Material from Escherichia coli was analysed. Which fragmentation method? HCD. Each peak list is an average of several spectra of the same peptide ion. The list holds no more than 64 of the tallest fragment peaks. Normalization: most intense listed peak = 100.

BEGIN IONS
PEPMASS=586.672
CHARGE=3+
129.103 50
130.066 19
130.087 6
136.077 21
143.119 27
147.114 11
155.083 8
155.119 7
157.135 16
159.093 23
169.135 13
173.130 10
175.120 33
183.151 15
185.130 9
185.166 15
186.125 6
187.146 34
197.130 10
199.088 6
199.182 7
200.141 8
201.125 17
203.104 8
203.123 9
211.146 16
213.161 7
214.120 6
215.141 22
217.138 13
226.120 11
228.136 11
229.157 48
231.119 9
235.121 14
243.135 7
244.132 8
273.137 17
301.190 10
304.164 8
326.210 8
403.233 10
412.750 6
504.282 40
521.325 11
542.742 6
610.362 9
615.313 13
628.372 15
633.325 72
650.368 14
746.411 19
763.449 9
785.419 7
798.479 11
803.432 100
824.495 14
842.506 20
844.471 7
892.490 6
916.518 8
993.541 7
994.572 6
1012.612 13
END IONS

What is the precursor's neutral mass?
Take the m/z, subtract 1.00728, multiply what remains by 3, and you get 1756.994 Da.

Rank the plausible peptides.
TLKLGLDTLGIETVER
Estimated confidence: confident, 98%

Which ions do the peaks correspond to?
y(1) = 175.120; y(2) = 304.164; y(3) = 403.233; y(4) = 504.282; y(5) = 633.325; y(6) = 746.411; y(7) = 803.432; y(8) = 916.518; b(2) = 215.141; b(8) = 842.506; b(10) = 1012.612; y(4)-NH3++ = 244.132; y(5)-H2O = 615.313; y(7)-H2O = 785.419; b(2)-H2O = 197.130; b(3)-NH3 = 326.210; b(8)-H2O = 824.495; b(8)-H2O++ = 412.750; a(2) = 187.146; internal-TV-CO = 173.130; internal-TV = 201.125; internal-IE = 243.135

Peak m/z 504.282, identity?
That's y(4) at m/z 504.282, in other words the last 4 residues (TVER), charge 1+.

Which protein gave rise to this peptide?
Arginine--tRNA ligase (argS, P11875), residues 561 to 576.